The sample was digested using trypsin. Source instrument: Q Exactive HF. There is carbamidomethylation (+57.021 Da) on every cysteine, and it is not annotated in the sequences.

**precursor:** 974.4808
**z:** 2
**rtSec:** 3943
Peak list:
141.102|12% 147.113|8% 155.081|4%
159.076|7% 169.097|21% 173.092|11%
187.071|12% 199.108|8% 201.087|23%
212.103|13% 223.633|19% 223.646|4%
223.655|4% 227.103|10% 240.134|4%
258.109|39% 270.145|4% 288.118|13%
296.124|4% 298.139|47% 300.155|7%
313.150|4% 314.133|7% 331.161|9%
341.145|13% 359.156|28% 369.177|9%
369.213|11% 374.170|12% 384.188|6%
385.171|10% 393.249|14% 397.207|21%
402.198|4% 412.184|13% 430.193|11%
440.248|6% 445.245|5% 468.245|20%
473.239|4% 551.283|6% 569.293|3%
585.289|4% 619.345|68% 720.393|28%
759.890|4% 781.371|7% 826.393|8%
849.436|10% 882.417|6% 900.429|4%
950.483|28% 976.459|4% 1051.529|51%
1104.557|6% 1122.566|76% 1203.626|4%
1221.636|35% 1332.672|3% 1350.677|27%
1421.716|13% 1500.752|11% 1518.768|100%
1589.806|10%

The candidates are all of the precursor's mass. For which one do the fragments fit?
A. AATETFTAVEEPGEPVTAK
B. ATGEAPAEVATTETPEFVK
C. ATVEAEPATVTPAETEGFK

Answer: B

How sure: secure, 99%
Fragment ions: int AP-CO at 141.102, y1 at 147.113, b2-H2O at 155.081, int TG at 159.076, int AP at 169.097, b2 at 173.092, int GE at 187.071, int TP at 199.108, int EA at 201.087, b3-H2O at 212.103, int PE at 227.103, int APA at 240.134, int GEA at 258.109, int TGE at 288.118, int EAP at 298.139, int AEV at 300.155, a4 at 331.161, b4-H2O at 341.145, b4 at 359.156, int EAPA at 369.177, int PEF at 374.170, y3 at 393.249, int PAEV at 397.207, a5 at 402.198, b5-H2O at 412.184, b5 at 430.193, int PAEVA at 468.245, int PEFV at 473.239, int PAEVAT at 569.293, y5 at 619.345, y6 at 720.393, y14²⁺ at 759.890, b9 at 826.393, y7 at 849.436, y8 at 950.483, y9 at 1051.529, y10-H2O at 1104.557, y10 at 1122.566, y11-H2O at 1203.626, y11 at 1221.636, y12-H2O at 1332.672, y12 at 1350.677, y13 at 1421.716, y14-H2O at 1500.752, y14 at 1518.768, y15 at 1589.806